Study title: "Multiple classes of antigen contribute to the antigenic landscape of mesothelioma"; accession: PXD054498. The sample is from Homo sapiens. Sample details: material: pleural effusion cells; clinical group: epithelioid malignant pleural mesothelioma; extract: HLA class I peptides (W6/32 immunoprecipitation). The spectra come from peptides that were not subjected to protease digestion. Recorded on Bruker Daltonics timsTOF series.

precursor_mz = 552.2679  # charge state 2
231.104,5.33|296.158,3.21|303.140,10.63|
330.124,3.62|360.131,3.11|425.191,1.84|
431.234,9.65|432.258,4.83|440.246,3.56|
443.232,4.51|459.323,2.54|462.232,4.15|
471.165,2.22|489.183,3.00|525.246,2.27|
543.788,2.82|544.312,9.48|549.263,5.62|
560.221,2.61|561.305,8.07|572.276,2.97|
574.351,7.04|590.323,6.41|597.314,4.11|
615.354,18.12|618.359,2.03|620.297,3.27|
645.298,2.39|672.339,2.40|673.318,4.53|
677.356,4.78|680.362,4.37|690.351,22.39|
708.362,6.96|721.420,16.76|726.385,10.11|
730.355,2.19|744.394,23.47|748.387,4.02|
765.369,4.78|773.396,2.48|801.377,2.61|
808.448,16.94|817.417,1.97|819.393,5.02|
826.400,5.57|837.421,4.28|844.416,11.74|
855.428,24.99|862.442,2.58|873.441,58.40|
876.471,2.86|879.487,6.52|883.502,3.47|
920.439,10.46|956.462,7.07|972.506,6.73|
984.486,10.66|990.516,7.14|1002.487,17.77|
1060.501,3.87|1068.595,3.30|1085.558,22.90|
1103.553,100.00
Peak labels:
231.104 b2
303.140 y2
330.124 internal-EEA
360.131 b3
431.234 y3
471.165 b4-H2O
489.183 b4
544.312 y4
560.221 b5
615.354 y5
645.298 a6
673.318 b6
726.385 y6-H2O
744.394 y6
773.396 a7
801.377 b7
855.428 y7-H2O
873.441 y7
920.439 b8-H2O
984.486 y8-H2O
1002.487 y8
Possible peptides:
- TEEEALKHF (99%)
Mods: none
Calculated monoisotopic mass: 1102.5295 Da
Bonds covered: 7 of 8
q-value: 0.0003
Species: Homo sapiens
Neutral mass: 1102.521 Da
Stretches of unproven order: H8-F9